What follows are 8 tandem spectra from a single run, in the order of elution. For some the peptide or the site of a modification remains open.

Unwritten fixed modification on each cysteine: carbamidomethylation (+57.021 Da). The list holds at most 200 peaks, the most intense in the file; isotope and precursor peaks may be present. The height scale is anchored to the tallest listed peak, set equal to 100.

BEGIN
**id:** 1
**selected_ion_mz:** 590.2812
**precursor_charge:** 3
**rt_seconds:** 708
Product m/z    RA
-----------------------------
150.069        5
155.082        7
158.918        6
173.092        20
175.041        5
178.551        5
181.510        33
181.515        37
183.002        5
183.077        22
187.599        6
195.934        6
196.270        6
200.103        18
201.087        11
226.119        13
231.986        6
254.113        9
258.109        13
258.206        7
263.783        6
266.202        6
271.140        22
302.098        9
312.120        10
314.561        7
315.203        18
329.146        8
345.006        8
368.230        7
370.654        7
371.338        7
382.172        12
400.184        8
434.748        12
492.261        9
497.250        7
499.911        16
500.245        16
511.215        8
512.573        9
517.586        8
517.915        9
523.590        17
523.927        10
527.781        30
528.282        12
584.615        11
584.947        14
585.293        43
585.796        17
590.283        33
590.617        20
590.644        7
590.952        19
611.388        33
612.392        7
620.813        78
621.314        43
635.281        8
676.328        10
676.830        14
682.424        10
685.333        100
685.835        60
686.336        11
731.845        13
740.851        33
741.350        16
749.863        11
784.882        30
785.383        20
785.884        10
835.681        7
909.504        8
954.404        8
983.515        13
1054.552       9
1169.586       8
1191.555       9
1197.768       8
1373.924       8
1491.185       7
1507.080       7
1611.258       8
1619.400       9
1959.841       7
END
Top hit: EAAQEADADGEAPKAPAK
Confidence in the match: near certain
Molecular formula: C73H117N21O30
Bonds covered: 11 of 17
Labelled peaks: 173.092: a2 | 183.077: b2-H2O | 200.103: internal-AQ | 201.087: b2 | 254.113: b3-H2O | 258.109: internal-QE | 271.140: internal-AAQ | 302.098: internal-DAD | 315.203: y3 | 329.146: internal-AQE | 368.230: y4-H2O | 382.172: b4-H2O | 400.184: b4 | 434.748: y9²⁺ | 492.261: y10²⁺ | 499.911: y15³⁺ | 500.245: y15³⁺ isotope | 511.215: b5-H2O | 523.590: y16³⁺ | 523.927: y16³⁺ isotope | 527.781: y11²⁺ | 528.282: y11²⁺ isotope | 585.293: y12²⁺ | 585.796: y12²⁺ isotope | 590.283: precursor³⁺ | 590.617: precursor³⁺ isotope | 590.952: precursor³⁺ 2nd isotope | 611.388: y6 | 612.392: y6 isotope | 620.813: y13²⁺ | 621.314: y13²⁺ isotope | 676.328: y14-H2O²⁺ | 676.830: y14-H2O²⁺ isotope | 682.424: y7 | 685.333: y14²⁺ | 685.835: y14²⁺ isotope | 686.336: y14²⁺ 2nd isotope | 740.851: y15-NH3²⁺ | 741.350: y15-NH3²⁺ isotope | 784.882: y16²⁺ | 785.383: y16²⁺ isotope | 785.884: y16²⁺ 2nd isotope | 983.515: y10 | 1054.552: y11 | 1169.586: y12

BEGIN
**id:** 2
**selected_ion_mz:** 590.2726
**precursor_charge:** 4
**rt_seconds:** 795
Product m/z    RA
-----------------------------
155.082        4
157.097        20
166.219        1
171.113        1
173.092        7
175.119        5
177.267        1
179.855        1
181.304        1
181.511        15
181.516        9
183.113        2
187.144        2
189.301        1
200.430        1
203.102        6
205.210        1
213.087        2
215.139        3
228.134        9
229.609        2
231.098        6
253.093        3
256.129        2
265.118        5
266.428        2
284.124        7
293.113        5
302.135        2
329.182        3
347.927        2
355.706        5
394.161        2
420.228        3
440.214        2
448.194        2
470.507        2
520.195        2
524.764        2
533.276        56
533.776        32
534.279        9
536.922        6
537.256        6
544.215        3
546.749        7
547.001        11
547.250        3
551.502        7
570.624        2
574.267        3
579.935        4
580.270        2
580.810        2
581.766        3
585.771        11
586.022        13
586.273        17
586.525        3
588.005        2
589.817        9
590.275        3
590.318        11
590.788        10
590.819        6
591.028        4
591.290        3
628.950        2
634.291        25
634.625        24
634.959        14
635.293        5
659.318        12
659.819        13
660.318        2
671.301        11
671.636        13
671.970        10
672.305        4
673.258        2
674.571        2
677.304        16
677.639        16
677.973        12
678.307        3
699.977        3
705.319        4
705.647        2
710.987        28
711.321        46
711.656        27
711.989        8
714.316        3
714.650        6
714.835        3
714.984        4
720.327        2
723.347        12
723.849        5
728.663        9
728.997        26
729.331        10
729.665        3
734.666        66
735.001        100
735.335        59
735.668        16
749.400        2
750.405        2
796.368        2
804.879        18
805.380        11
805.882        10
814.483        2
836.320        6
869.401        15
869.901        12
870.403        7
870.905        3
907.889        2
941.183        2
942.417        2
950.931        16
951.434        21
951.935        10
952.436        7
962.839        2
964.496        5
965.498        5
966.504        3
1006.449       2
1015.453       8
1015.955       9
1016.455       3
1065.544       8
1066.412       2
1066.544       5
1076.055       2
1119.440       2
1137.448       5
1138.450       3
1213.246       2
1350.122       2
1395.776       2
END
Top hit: GVATEYEYQHDPEELHRER
Confidence in the match: near certain
Molecular formula: C101H148N30O36
Bonds covered: 12 of 18
Labelled peaks: 155.082: internal-AT-H2O | 157.097: b2 | 171.113: internal-VA | 173.092: internal-AT | 175.119: y1 | 203.102: internal-TE-CO | 213.087: internal-DP | 228.134: b3 | 231.098: internal-TE | 253.093: internal-HD | 265.118: internal-EY-CO | 284.124: internal-ATE-H2O | 293.113: internal-EY | 302.135: internal-ATE | 329.182: b4 | 355.706: y5²⁺ | 394.161: internal-TEY | 420.228: y6²⁺ | 440.214: b5-H2O | 524.764: y8-NH3²⁺ | 533.276: y8²⁺ | 533.776: y8²⁺ isotope | 534.279: y8²⁺ 2nd isotope | 536.922: y12³⁺ | 537.256: y12³⁺ isotope | 544.215: internal-YQHD | 579.935: y13³⁺ | 580.270: y13³⁺ isotope | 585.771: precursor-H2O⁴⁺ | 586.022: precursor-NH3⁴⁺ | 586.273: precursor-NH3⁴⁺ isotope | 586.525: precursor-NH3⁴⁺ 2nd isotope | 590.275: precursor⁴⁺ | 634.291: y14³⁺ | 634.625: y14³⁺ isotope | 634.959: y14³⁺ 2nd isotope | 635.293: y14³⁺ 3rd isotope | 659.318: y10²⁺ | 659.819: y10²⁺ isotope | 660.318: y10²⁺ 2nd isotope | 677.304: y15³⁺ | 677.639: y15³⁺ isotope | 677.973: y15³⁺ 2nd isotope | 678.307: y15³⁺ 3rd isotope | 710.987: y16³⁺ | 711.321: y16³⁺ isotope | 711.656: y16³⁺ 2nd isotope | 711.989: y16³⁺ 3rd isotope | 714.835: y11-NH3²⁺ | 723.347: y11²⁺ | 723.849: y11²⁺ isotope | 728.663: b18³⁺ | 734.666: y17³⁺ | 735.001: y17³⁺ isotope | 735.335: y17³⁺ 2nd isotope | 735.668: y17³⁺ 3rd isotope | 796.368: y12-NH3²⁺ | 804.879: y12²⁺ | 805.380: y12²⁺ isotope | 805.882: y12²⁺ 2nd isotope | 869.401: y13²⁺ | 869.901: y13²⁺ isotope | 870.403: y13²⁺ 2nd isotope | 870.905: y13²⁺ 3rd isotope | 942.417: y14-NH3²⁺ | 950.931: y14²⁺ | 951.434: y14²⁺ isotope | 951.935: y14²⁺ 2nd isotope | 952.436: y14²⁺ 3rd isotope | 1006.449: y15-H2O²⁺ | 1015.453: y15²⁺ | 1015.955: y15²⁺ isotope | 1016.455: y15²⁺ 2nd isotope | 1065.544: y8 | 1066.544: y8 isotope

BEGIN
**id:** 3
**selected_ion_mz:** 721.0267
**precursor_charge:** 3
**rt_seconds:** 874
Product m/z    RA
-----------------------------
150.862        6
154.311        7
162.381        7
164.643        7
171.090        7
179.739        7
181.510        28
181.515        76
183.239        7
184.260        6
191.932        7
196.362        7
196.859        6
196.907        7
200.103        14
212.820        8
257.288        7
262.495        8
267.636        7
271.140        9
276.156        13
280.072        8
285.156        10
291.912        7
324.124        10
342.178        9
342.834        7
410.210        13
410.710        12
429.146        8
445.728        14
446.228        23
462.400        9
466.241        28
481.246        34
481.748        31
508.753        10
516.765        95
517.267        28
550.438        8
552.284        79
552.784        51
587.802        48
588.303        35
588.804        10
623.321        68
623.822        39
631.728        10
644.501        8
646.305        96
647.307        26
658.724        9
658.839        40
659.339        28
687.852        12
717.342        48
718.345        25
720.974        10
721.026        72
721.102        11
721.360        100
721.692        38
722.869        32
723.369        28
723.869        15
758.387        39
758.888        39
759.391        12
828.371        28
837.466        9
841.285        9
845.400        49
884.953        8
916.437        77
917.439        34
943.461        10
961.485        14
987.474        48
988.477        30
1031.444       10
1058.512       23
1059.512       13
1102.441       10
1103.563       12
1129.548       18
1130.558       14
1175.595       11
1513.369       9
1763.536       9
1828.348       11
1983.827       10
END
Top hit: no confident match

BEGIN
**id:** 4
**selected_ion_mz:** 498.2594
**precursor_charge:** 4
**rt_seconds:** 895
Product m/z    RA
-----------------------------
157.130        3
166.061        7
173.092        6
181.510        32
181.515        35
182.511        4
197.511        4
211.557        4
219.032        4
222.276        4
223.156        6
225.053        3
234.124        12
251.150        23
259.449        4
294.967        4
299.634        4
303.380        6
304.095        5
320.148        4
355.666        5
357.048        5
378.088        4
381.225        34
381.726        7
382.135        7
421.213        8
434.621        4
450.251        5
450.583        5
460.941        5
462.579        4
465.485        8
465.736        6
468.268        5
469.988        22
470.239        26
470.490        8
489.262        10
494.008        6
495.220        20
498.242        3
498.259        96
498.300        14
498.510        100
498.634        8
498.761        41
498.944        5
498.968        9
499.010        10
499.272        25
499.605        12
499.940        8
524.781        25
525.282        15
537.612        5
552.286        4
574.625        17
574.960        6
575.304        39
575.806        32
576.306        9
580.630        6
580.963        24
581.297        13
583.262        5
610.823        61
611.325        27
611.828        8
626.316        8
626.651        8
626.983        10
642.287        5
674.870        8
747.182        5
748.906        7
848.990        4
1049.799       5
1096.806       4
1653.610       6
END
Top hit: LHEDFKATATDYLGRPR
Confidence in the match: near certain
Molecular formula: C88H136N26O27
Bonds covered: 10 of 16
Labelled peaks: 173.092: internal-AT | 223.156: a2 | 251.150: b2 | 381.225: y6²⁺ | 381.726: y6²⁺ isotope | 382.135: internal-HED | 421.213: b7²⁺ | 450.251: y12³⁺ | 450.583: y12³⁺ isotope | 468.268: y4-NH3 | 469.988: y16⁴⁺ | 470.239: y16⁴⁺ isotope | 470.490: y16⁴⁺ 2nd isotope | 489.262: y8²⁺ | 494.008: precursor-NH3⁴⁺ | 495.220: b4 | 498.259: precursor⁴⁺ | 498.510: precursor⁴⁺ isotope | 498.761: precursor⁴⁺ 2nd isotope | 499.010: precursor⁴⁺ 3rd isotope | 524.781: y9²⁺ | 525.282: y9²⁺ isotope | 537.612: y14³⁺ | 575.304: y10²⁺ | 575.806: y10²⁺ isotope | 576.306: y10²⁺ 2nd isotope | 580.630: y15³⁺ | 610.823: y11²⁺ | 611.325: y11²⁺ isotope | 611.828: y11²⁺ 2nd isotope | 626.316: y16³⁺ | 626.651: y16³⁺ isotope | 626.983: y16³⁺ 2nd isotope | 642.287: b5 | 674.870: y12²⁺

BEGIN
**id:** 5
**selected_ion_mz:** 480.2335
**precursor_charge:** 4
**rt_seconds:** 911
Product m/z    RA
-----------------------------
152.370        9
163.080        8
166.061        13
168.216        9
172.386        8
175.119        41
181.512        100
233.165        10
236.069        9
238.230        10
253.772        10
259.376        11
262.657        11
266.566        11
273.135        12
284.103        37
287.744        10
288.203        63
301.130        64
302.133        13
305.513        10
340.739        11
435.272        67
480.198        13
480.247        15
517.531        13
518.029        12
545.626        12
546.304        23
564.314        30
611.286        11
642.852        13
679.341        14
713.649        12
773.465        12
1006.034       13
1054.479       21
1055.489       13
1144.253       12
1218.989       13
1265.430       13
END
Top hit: YHPDINKDGAAGDEFLR
Confidence in the match: very likely
Molecular formula: C84H124N24O28
Bonds covered: 6 of 16
Labelled peaks: 175.119: y1 | 273.135: a2 | 288.203: y2 | 301.130: b2 | 302.133: b2 isotope | 435.272: y3 | 546.304: y4-H2O | 564.314: y4 | 611.286: b12-H2O²⁺ | 679.341: y5

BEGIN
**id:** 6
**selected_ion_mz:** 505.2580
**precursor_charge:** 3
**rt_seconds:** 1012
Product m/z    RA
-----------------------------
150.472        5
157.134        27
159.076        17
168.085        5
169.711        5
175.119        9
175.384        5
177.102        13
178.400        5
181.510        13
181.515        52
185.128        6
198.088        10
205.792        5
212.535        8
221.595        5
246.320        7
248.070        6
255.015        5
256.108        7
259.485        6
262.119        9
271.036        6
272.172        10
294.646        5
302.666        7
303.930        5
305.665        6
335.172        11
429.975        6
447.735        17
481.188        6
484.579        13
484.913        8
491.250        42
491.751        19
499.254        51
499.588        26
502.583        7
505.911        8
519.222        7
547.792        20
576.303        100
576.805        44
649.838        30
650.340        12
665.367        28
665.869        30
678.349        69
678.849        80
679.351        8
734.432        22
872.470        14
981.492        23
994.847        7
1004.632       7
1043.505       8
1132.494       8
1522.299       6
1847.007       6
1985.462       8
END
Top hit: GTGFGISCFAVNKR
Confidence in the match: near certain
Molecular formula: C66H104N20O19S
Bonds covered: 8 of 13
Labelled peaks: 159.076: b2 | 175.119: y1 | 198.088: b3-H2O | 248.070: internal-SC | 262.119: internal-GFG | 447.735: y7²⁺ | 491.250: y8²⁺ | 491.751: y8²⁺ isotope | 499.254: precursor-H2O³⁺ | 499.588: precursor-H2O³⁺ isotope | 547.792: y9²⁺ | 576.303: y10²⁺ | 576.805: y10²⁺ isotope | 649.838: y11²⁺ | 650.340: y11²⁺ isotope | 678.349: y12²⁺ | 678.849: y12²⁺ isotope | 679.351: y12²⁺ 2nd isotope | 734.432: y6 | 981.492: y8

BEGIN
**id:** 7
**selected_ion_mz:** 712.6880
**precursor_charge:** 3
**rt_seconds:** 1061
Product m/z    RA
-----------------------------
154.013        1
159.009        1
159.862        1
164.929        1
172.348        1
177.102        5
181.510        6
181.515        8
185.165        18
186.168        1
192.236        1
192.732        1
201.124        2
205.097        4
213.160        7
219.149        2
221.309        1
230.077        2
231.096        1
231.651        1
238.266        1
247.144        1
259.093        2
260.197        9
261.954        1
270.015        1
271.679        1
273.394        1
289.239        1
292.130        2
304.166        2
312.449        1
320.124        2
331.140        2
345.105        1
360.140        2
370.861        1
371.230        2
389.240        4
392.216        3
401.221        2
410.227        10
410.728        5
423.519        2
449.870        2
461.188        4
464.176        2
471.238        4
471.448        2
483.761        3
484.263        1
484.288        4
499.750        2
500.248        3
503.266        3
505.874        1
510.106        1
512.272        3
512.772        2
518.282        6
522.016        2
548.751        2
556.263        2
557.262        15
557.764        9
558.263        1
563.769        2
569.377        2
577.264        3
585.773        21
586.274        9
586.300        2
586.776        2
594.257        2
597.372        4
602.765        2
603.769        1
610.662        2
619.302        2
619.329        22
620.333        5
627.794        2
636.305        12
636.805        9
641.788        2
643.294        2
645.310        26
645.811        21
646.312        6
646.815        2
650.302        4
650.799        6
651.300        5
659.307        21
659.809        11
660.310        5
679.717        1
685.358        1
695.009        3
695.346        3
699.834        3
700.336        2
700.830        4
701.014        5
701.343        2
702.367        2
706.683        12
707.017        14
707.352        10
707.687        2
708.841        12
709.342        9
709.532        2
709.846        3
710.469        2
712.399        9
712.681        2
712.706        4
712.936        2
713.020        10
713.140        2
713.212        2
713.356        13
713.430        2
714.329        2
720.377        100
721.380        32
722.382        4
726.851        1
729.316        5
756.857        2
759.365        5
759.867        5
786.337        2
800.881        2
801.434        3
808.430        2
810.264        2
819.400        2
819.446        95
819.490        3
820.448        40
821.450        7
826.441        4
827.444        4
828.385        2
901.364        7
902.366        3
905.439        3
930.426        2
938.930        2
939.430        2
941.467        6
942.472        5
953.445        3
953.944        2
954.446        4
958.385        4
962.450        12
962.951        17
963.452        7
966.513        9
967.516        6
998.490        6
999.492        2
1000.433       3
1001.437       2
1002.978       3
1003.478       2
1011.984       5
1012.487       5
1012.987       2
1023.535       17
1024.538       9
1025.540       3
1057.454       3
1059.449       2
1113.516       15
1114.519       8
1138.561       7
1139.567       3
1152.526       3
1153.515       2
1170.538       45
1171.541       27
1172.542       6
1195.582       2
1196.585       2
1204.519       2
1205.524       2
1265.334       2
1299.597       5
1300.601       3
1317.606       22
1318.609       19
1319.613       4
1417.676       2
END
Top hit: none found

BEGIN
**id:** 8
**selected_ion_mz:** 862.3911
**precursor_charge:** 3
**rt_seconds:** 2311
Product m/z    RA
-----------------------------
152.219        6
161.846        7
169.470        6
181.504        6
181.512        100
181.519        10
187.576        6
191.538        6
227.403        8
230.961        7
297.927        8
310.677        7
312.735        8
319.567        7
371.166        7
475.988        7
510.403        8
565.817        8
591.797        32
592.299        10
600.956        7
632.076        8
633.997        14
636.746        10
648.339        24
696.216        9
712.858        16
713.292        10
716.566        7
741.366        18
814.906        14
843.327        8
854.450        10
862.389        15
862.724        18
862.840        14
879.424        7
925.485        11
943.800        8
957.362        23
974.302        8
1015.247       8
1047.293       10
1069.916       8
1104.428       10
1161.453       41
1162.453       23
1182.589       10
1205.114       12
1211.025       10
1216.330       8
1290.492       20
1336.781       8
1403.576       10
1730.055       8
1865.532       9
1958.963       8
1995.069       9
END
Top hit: GSRPNSAAIAQEIEGFEDDFM(ox)ER
Confidence in the match: very likely
Molecular formula: C108H165N31O41S
Bonds covered: 10 of 22
Labelled peaks: 591.797: b12²⁺ | 592.299: b12²⁺ isotope | 636.746: y10-H2O²⁺ | 648.339: b13²⁺ | 712.858: b14²⁺ | 713.292: y5 | 741.366: b8 | 814.906: b16²⁺ | 854.450: b9 | 862.389: precursor³⁺ | 862.724: precursor³⁺ isotope | 879.424: b17²⁺ | 925.485: b10 | 957.362: y7 | 1104.428: y8 | 1161.453: y9 | 1162.453: y9 isotope | 1182.589: b12 | 1290.492: y10 | 1403.576: y11

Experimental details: Species of origin: Chlamydomonas reinhardtii. Sample details: strain: CC-4422 (dhc1b-3, mt+); genotype: dhc1b-3 temperature-sensitive dynein-2 heavy chain mutant; material: cilia; treatment: 34 °C for 10 hours, in situ DSSO cross-linking; medium: Tris-acetate-phosphate (TAP); extract: DSSO cross-linked peptides, size exclusion chromatography fraction; fraction: SEC A2. The protease used was trypsin. Acquisition instrument: Orbitrap Eclipse.